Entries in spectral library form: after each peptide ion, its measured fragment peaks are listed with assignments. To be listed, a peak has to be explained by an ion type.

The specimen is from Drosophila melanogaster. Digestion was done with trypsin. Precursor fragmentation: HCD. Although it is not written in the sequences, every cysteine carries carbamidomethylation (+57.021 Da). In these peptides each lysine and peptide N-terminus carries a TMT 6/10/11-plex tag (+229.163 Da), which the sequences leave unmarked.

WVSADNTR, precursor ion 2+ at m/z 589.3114
230.170(1.00) <whole tag>
390.210(0.77) <y3>
175.119(0.59) <y1>
788.415(0.58) <b5>
416.252(0.40) <b1>
515.319(0.31) <b2>
762.375(0.29) <y7>
602.351(0.26) <b3>
158.093(0.24) <y1-NH3>
388.256(0.23) <a1>
663.306(0.23) <y6>
902.458(0.15) <b6>
373.184(0.15) <y3-NH3>
259.140(0.13) <y2-NH3>
276.167(0.11) <y2>
112.087(0.11) <imm(R-NH3)>
673.388(0.11) <b4>
487.322(0.08) <a2>
584.341(0.08) <b3-H2O>
216.098(0.06) <int. NT>
159.077(0.06) <int. SA>
505.236(0.06) <y4>
576.274(0.06) <y5>
488.210(0.06) <y4-NH3>
274.103(0.06) <int. SAD>
159.092(0.05) <imm(W)>
646.279(0.04) <y6-NH3>
188.103(0.04) <int. NT-CO>
301.115(0.04) <int. ADN>
580.307(0.04) <p-H2O(2+)>
645.393(0.04) <a4>
169.097(0.03) <int. VS-H2O>
187.108(0.03) <int. VS>
230.078(0.03) <int. DN>
187.072(0.03) <int. AD>
198.088(0.03) <int. NT-H2O>
Match confidence: secure, 99%

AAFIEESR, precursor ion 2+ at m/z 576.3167
230.170(1.00) <whole tag>
519.313(0.44) <b3>
175.119(0.36) <y1>
372.244(0.33) <b2>
262.151(0.31) <y2>
120.081(0.19) <imm(F)>
158.093(0.19) <y1-NH3>
301.207(0.18) <b1>
273.212(0.17) <a1>
632.397(0.15) <b4>
491.319(0.14) <a3>
102.055(0.13) <imm(E)>
245.124(0.10) <y2-NH3>
112.087(0.05) <imm(R-NH3)>
344.250(0.04) <a2>
604.402(0.04) <a4>
Match confidence: probable, 95%

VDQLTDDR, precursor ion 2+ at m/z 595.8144
175.119(1.00) <y1>
230.170(0.84) <whole tag>
290.146(0.81) <y2>
444.265(0.43) <b2>
572.325(0.30) <b3>
158.092(0.20) <y1-NH3>
301.243(0.17) <a1>
273.119(0.16) <y2-NH3>
244.093(0.15) <int. DQ>
329.238(0.13) <b1>
112.087(0.10) <imm(R-NH3)>
544.330(0.10) <a3>
747.363(0.09) <y6>
405.173(0.07) <y3>
685.409(0.07) <b4>
730.336(0.06) <y6-NH3>
101.071(0.06) <imm(Q)>
214.155(0.06) <int. QL-CO>
388.146(0.05) <y3-NH3>
657.414(0.05) <a4>
197.129(0.05) <int. LT-H2O>
272.135(0.05) <y2-H2O>
862.391(0.04) <y7>
901.482(0.04) <b6>
729.353(0.04) <y6-H2O>
217.082(0.04) <int. TD>
215.139(0.04) <int. LT>
489.195(0.04) <y4-NH3>
506.221(0.03) <y4>
786.453(0.03) <b5>
242.150(0.03) <int. QL>
332.108(0.02) <int. TDD>
Match confidence: secure, 99%

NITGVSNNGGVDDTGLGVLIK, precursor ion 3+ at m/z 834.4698
376.277(1.00) <y1>
602.446(0.97) <y3>
714.437(0.96) <b5>
489.361(0.75) <y2>
758.536(0.73) <y5>
230.170(0.56) <whole tag>
615.368(0.48) <b4>
686.441(0.30) <a5>
457.298(0.30) <b2>
801.470(0.28) <b6>
558.347(0.28) <b3>
344.214(0.27) <b1>
1143.598(0.27) <b10>
1029.555(0.21) <b8>
915.510(0.18) <b7>
701.516(0.18) <y4>
429.303(0.17) <a2>
1126.575(0.15) <b10-NH3>
928.642(0.13) <y7>
1086.576(0.13) <b9>
229.094(0.11) <int. NN>
1259.746(0.10) <y10>
157.098(0.08) <int. GV>
1242.669(0.08) <b11>
332.110(0.08) <int. DDT>
1029.691(0.08) <y8>
231.062(0.07) <int. DD>
217.083(0.07) <int. DT>
270.182(0.07) <int. LGV>
871.619(0.07) <y6>
172.073(0.06) <int. NG>
314.099(0.05) <int. DDT-H2O>
783.455(0.05) <b6-H2O>
330.130(0.05) <int. VDD>
1225.646(0.05) <b11-NH3>
1357.696(0.05) <b12>
187.109(0.04) <int. VS>
228.135(0.04) <int. GLG>
897.503(0.04) <b7-H2O>
887.519(0.04) <a7>
389.131(0.04) <int. DDTG>
159.077(0.04) <int. TG>
1069.556(0.03) <b9-NH3>
202.082(0.03) <int. SN>
Match confidence: secure, 99%

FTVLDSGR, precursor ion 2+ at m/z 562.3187
175.119(1.00) <y1>
230.170(0.99) <whole tag>
319.172(0.92) <y3>
158.093(0.60) <y1-NH3>
478.286(0.38) <b2>
577.355(0.27) <b3>
120.081(0.25) <imm(F)>
377.238(0.23) <b1>
349.243(0.21) <a1>
112.087(0.21) <imm(R-NH3)>
173.128(0.16) <int. TV-CO>
215.114(0.15) <y2-NH3>
201.124(0.15) <int. TV>
805.465(0.15) <b5>
232.140(0.10) <y2>
747.396(0.10) <y7>
549.360(0.09) <a3>
302.146(0.09) <y3-NH3>
229.118(0.08) <int. LD>
646.352(0.06) <y6>
690.439(0.06) <b4>
547.283(0.05) <y5>
559.345(0.05) <b3-H2O>
145.061(0.05) <int. SG>
157.109(0.05) <y1-H2O>
316.150(0.05) <int. LDS>
530.259(0.05) <y5-NH3>
417.173(0.05) <y4-NH3>
450.292(0.05) <a2>
117.066(0.05) <int. SG-CO>
203.066(0.04) <int. DS>
460.275(0.04) <b2-H2O>
434.199(0.04) <y4>
298.140(0.03) <int. LDS-H2O>
301.162(0.03) <y3-H2O>
Match confidence: secure, 99%